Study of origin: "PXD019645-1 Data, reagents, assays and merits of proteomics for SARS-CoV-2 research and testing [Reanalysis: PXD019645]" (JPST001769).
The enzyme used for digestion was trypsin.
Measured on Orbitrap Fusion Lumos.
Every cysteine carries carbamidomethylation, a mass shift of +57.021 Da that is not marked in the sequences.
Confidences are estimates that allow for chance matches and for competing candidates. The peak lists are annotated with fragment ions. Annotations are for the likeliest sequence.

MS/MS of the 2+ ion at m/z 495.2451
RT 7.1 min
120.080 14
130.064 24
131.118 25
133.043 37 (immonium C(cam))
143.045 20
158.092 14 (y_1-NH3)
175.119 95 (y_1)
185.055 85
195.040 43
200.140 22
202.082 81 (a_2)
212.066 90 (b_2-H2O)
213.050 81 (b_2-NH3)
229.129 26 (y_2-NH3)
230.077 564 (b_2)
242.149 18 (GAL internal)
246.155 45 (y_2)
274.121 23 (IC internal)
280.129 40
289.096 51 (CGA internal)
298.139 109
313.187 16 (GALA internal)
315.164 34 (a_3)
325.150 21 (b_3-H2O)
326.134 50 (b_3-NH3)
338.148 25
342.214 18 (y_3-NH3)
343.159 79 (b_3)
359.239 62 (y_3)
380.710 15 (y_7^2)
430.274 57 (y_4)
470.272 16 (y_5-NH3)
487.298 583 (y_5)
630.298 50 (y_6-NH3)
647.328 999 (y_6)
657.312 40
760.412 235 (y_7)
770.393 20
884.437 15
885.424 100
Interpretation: DNICGALAR 0.99
Modified residues: only the fixed ones; Precursor error: -0.4 ppm; Backbone bonds with an ion: 7 of 8; Observed mass: 988.476 Da